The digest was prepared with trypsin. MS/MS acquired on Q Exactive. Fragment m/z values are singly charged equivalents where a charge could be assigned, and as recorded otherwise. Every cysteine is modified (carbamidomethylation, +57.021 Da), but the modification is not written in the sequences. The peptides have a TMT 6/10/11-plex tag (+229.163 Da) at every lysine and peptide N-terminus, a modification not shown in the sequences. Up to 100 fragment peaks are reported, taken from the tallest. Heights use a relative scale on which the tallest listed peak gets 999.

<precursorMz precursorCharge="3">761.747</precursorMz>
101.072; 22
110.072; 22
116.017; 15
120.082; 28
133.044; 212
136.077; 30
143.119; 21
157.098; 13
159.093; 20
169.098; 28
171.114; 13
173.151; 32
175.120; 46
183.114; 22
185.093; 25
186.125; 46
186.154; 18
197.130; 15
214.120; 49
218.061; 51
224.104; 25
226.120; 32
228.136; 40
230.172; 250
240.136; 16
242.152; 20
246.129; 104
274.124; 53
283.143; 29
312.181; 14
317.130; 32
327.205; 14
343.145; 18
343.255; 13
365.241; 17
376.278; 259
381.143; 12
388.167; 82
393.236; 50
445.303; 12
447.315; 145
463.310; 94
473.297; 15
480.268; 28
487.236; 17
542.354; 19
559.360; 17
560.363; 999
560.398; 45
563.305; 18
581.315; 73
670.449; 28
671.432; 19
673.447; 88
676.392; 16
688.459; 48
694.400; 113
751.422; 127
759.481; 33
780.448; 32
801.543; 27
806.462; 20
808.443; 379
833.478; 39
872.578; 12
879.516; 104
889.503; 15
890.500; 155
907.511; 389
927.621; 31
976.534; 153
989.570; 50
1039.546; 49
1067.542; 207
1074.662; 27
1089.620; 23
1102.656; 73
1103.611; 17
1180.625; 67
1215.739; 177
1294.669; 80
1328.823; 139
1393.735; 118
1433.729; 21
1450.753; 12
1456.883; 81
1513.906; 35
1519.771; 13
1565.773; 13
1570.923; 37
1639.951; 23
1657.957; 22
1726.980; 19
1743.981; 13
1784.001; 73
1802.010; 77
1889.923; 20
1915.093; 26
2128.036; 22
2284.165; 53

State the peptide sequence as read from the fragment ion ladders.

Taking the precursor at m/z 761.747 with its charge of 3+, we get a neutral mass of 2282.219 Da.

y series, read from the C-terminus, beginning at water plus a proton (19.018):
y1 376.278: +357.260 = K(+229.16)
y2 463.310: +87.032 = S
y3 560.363: +97.053 = P
y4 673.447: +113.084 = L/I
y5 833.478: +160.031 = C(+57.02)
y6 890.500: +57.022 = G
y7 989.570: +99.070 = V
y8 1103.611: +114.041 = N
From the final y ion to the whole peptide (MH+): 1179.62 = an open gap

Series: b; read from: N-terminus; start: a proton (1.007):
b1 393.236: +392.229 = Y with the terminal +229.16
b2 480.268: +87.032 = S
b3 581.315: +101.047 = T
b4 694.400: +113.085 = L/I
b5 751.422: +57.022 = G
b6 808.443: +57.021 = G
b7 907.511: +99.068 = V
b8 1067.542: +160.031 = C(+57.02)
b9 1180.625: +113.083 = L/I
b10 1294.669: +114.044 = N
b11 1393.735: +99.066 = V
b12 1450.753: +57.018 = G

The sequence assigned to this spectrum is YSTLGGVCLNVGCIPSK, and its computed mass is 2282.217 Da. Note that the steps do not separate L from I.

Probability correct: 99%
Identified fragments: 133.044 imm C(cam); 136.077 imm Y; 143.119 int(LG-CO); 157.098 int(GV); 171.114 int(LG); 185.093 int(PS); 186.125 int(NV-CO); 214.120 int(NV); 218.061 int(GC); 228.136 int(LN); 230.172 cleaved tag; 246.129 int(CL-CO); 274.124 int(CL); 317.130 int(GVC); 327.205 int(LNV); 365.241 a1; 376.278 y1; 388.167 int(CLN); 393.236 b1; 445.303 y2-H2O; 463.310 y2; 480.268 b2; 487.236 int(VCLN); 542.354 y3-H2O; 560.363 y3; 563.305 b3-H2O; 581.315 b3; 673.447 y4; 676.392 b4-H2O; 694.400 b4; 751.422 b5; 780.448 a6; 808.443 b6; 833.478 y5; 879.516 a7; 889.503 b7-H2O; 890.500 y6; 907.511 b7; 989.570 y7; 1039.546 a8; 1067.542 b8; 1103.611 y8; 1180.625 b9; 1294.669 b10; 1393.735 b11; 1433.729 b12-NH3; 1450.753 b12